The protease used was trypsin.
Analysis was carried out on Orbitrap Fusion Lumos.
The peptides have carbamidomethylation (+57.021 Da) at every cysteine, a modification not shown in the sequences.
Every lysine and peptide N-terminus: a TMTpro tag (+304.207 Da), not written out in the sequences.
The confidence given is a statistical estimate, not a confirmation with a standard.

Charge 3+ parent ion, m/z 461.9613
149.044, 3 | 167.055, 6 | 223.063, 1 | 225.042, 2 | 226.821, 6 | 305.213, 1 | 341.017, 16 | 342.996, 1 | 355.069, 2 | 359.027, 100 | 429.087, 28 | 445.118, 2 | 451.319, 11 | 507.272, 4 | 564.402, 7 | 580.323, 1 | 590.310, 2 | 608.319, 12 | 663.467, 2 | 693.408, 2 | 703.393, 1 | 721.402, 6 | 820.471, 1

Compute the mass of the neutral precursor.
1382.862 Da, from (m/z − 1.00728) × 3.

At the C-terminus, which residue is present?
Lysine (K)

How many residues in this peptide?
7 residues.

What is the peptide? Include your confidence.
  SN(deam)TIVLK, probability 0.95

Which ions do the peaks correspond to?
{"y1+": 451.32, "y2+": 564.40, "y3+": 663.47, "b2+": 507.27, "b3+": 608.32, "b4+": 721.40, "b5+": 820.47, "b3-H2O+": 590.31, "b4-H2O+": 703.39, "a3+": 580.32, "a4+": 693.41, "whole tag": 305.21}

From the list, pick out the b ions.
b2, b3, b4 and b5.

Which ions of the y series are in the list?
y1, y2 and y3.